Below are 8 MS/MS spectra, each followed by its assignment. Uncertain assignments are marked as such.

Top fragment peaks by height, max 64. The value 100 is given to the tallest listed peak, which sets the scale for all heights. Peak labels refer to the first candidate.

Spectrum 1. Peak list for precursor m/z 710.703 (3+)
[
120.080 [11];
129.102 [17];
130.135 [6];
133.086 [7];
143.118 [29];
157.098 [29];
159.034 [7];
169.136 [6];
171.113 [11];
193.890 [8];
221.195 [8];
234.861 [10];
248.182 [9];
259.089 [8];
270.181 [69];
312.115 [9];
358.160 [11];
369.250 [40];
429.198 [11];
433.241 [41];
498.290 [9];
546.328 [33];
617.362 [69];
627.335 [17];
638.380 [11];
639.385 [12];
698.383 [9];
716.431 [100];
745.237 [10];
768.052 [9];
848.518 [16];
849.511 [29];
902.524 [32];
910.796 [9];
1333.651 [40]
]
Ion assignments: 433.241 is y4; 546.328 is y5 +L; 617.362 is y6 +A; 716.431 is y7 +V; 902.524 is y9 +SV; 1333.651 is y13; 157.098 is b1 +(+43.01)-L; 270.181 is b2 +I; 369.250 is b3 +V; 498.290 is b4 +E; 627.335 is b5 +E; 698.383 is b6 +A; 129.102 is a1; 143.118 is int. AV-CO; 171.113 is int. AV; 358.160 is int. VEE; 429.198 is int. VEEA
Assignment: (+43.01)-LIVEEAVSDDNSVVALSQAK, 0.90
Elemental formula: C90H152N24O35
Monoisotopic mass: 2129.0852 Da

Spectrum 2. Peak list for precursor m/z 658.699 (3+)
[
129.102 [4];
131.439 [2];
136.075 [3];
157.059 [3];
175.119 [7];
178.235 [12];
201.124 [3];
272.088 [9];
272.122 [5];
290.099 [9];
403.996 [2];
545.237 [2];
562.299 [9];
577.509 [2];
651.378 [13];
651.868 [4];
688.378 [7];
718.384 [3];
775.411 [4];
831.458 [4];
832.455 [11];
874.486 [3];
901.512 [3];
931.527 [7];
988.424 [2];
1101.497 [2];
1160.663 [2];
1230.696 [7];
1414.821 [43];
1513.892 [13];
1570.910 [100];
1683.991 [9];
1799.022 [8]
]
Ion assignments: 175.119 is y1 +R; 1230.696 is y10; 1414.821 is y12 +IA; 1513.892 is y13 +V; 1570.910 is y14 +G; 1683.991 is y15 +I; 1799.022 is y16 +D; 290.099 is b3 +SSD; 157.059 is b2-H2O; 272.088 is b3-H2O; 136.075 is immonium Y
Assignment: SSDIGVIAPYRDQVALLR picked at isotope +1, 0.90
Elemental formula: C87H145N25O27
Monoisotopic mass: 1972.0742 Da
Protein: DNA helicase (LOC113502952, A0A7E5WJM5)

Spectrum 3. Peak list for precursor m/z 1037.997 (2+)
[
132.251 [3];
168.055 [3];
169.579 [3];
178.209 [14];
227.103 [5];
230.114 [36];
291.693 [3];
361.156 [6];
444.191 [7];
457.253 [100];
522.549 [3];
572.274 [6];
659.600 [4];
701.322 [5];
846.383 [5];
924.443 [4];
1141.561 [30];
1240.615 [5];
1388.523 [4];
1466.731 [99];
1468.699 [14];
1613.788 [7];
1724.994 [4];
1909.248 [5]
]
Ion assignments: 457.253 is y4; 572.274 is y5 +N(+0.98); 701.322 is y6 +E; 1141.561 is y11; 1240.615 is y12 +V; 1466.731 is y14 +PE; 1613.788 is y15 +F; 230.114 is b2 +TQ; 361.156 is b3 +M; 444.191 is b4-H2O; 227.103 is int. PE
Assignment: TQMTFPEVGQAALEN(+0.98)GPQR, 0.99
Elemental formula: C88H139N25O31S
Monoisotopic mass: 2073.9790 Da
Protein: Proton-coupled amino acid transporter-like protein pathetic isoform X1 (LOC113494023, A0A7E5VIC7)

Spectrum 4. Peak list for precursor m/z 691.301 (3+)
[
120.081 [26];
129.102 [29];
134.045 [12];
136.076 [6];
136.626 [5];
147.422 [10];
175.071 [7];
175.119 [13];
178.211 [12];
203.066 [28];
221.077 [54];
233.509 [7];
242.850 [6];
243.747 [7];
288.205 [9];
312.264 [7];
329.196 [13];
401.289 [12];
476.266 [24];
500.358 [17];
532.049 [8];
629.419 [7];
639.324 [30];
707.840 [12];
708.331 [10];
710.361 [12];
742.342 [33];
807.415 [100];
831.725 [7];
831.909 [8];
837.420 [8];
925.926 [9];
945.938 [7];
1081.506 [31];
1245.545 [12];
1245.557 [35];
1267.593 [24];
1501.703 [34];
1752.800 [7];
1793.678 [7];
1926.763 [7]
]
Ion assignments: 134.045 is y1 +D; 221.077 is y2 +S; 1267.593 is b12; 707.840 is b13^2 +F; 1501.703 is b14 +S; 925.926 is b17^2 +FSD; 203.066 is y2-H2O; 742.342 is b14-H2O^2; 120.081 is immonium F
Assignment: KVASDSELDAHNFSFSDSD picked at isotope +1, 0.90
Elemental formula: C87H127N23O36
Monoisotopic mass: 2069.8814 Da
Protein: DNA topoisomerase 2 (LOC113498195, A0A7E5W079)

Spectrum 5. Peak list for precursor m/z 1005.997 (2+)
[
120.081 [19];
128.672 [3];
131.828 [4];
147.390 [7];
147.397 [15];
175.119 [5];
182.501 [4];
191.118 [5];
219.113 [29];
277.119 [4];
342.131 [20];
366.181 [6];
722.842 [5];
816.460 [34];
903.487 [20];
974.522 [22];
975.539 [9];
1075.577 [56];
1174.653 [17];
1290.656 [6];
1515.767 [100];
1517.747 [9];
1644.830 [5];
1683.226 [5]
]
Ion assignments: 175.119 is y1 +R; 816.460 is y8; 903.487 is y9 +S; 974.522 is y10 +A; 1075.577 is y11 +T; 1174.653 is y12 +V; 1515.767 is y15 +PED; 1644.830 is y16 +E; 219.113 is b2 +FA; 366.181 is b3 +F; 191.118 is a2; 277.119 is int. FE; 342.131 is int. PED; 120.081 is immonium F
Assignment: FAFEPEDVTASPLSVSSAR picked at isotope +1, 0.99
Elemental formula: C89H136N22O31
Monoisotopic mass: 2008.9742 Da
Protein: Protein disabled-like isoform X1 (LOC113503760, A0A7E5WLM8)

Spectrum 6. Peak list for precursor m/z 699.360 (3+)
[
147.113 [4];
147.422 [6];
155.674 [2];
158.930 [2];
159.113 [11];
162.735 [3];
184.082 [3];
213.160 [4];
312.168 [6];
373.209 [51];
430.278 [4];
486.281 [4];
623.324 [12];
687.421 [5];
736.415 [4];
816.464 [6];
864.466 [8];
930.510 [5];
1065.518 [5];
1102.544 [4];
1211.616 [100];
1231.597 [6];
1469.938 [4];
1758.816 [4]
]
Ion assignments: 430.278 is y4; 687.421 is y7 +GTV; 816.464 is y8 +E; 930.510 is y9 +N; 1102.544 is y11 +GN(+0.98); 1231.597 is y12 +E; 623.324 is b5; 312.168 is b5^2; 736.415 is b6 +L; 864.466 is b7 +Q
Assignment: TRLDHLQEGN(+0.98)NEGTVVVGR picked at isotope +1, 0.70; alternatively TRLDHLQEGNN(+0.98)EGTVVVGR picked at isotope +1, 0.15; alternatively TRLDHLQEGNNEGTVVVGR picked at isotope +2, 0.05
Protein: Tetratricopeptide repeat protein 5-like (LOC113499909, A0A7E5W6N8)

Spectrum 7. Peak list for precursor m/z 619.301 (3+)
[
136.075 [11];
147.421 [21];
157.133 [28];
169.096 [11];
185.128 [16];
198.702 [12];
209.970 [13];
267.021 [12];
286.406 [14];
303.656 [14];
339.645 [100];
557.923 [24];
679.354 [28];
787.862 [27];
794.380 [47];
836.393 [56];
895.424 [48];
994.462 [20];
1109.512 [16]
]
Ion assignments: 679.354 is y7; 794.380 is y8 +N(+0.98); 895.424 is y9 +T; 1109.512 is y11 +DV; 787.862 is y16^2; 836.393 is y17^2 +P; 185.128 is b2 +AL; 157.133 is a2
Assignment: ALPAAEGHDVTN(+0.98)ASGVSMK, 0.90
Elemental formula: C77H126N22O29S
Monoisotopic mass: 1854.8782 Da
Protein: Centrosomin isoform X1 (LOC113501081, A0A7E5WBV2)

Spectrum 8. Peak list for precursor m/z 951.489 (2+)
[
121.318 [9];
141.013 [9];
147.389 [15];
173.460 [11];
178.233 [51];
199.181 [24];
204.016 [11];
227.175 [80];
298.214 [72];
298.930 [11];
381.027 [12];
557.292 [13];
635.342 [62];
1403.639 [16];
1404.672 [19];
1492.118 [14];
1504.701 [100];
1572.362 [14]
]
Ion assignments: 635.342 is y5; 1403.639 is y12; 1504.701 is y13 +T; 227.175 is b2 +LL; 298.214 is b3 +A; 199.181 is a2
Assignment: LLAVTSGDDEKHPYLDK picked at isotope +1, 0.90
Elemental formula: C84H133N21O29
Monoisotopic mass: 1899.9578 Da
Protein: Phosphatidylinositol-3-phosphatase SAC1 (LOC113494355, A0A7E5VJJ6)

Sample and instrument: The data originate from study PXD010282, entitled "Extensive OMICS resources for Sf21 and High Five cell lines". The study covers Spodoptera frugiperda and Trichoplusia ni. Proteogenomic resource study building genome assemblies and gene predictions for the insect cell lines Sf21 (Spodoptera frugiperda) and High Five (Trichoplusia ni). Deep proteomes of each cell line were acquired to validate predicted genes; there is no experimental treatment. Digest: trypsin. These are deconvoluted peaks, so an ion of higher charge, the precursor included, can appear at its 1+ m/z.